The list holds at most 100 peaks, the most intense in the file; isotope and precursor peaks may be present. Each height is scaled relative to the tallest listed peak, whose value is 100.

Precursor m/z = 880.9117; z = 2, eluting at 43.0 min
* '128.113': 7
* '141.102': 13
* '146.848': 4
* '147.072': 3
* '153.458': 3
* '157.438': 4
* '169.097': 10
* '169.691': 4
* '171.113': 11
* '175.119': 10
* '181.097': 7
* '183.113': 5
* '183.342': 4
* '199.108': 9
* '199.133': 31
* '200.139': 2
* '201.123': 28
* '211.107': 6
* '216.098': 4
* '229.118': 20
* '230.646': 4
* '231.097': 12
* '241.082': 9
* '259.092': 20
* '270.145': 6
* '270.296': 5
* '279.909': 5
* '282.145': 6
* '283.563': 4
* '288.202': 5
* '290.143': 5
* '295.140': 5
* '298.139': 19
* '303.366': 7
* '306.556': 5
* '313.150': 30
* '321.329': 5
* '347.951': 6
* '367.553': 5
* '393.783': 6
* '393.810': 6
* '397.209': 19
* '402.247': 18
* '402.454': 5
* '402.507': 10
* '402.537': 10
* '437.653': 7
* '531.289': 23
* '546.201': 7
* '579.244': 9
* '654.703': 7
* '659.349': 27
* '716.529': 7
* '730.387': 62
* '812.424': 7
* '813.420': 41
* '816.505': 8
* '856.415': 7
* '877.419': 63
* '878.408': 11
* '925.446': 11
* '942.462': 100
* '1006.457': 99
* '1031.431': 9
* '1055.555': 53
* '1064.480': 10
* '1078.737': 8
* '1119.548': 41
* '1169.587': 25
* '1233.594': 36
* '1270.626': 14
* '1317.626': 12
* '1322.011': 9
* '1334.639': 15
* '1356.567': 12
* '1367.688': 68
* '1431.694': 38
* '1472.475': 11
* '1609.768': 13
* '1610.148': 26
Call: EEAPTNLEM[Oxidation]AQENLR (0.99)
Mods: oxidation on M9 | Mass error: +2.4 ppm | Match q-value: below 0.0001 | Order not fixed by the main ion series: none
Identified fragments: 175.119 is y1 | 231.097 is a2 | 241.082 is b2-H2O | 259.092 is b2 | 270.145 is APT internal | 288.202 is y2 | 295.140 is PTN-H2O internal | 298.139 is EAP internal | 313.150 is PTN internal | 402.247 is y3 | 531.289 is y4 | 659.349 is y5 | 730.387 is y6 | 813.420 is y7-CH4SO | 877.419 is y7 | 942.462 is y8-CH4SO | 1006.457 is y8 | 1031.431 is b9 | 1055.555 is y9-CH4SO | 1119.548 is y9 | 1169.587 is y10-CH4SO | 1233.594 is y10 | 1317.626 is y11-NH3 | 1334.639 is y11 | 1367.688 is y12-CH4SO | 1431.694 is y12

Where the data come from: Species: Schistosoma mansoni. Experimental condition: material: esophageal fragment of adult worm; time: adult, 45 days after mouse infection. Digest: trypsin. Run on Q Exactive HF.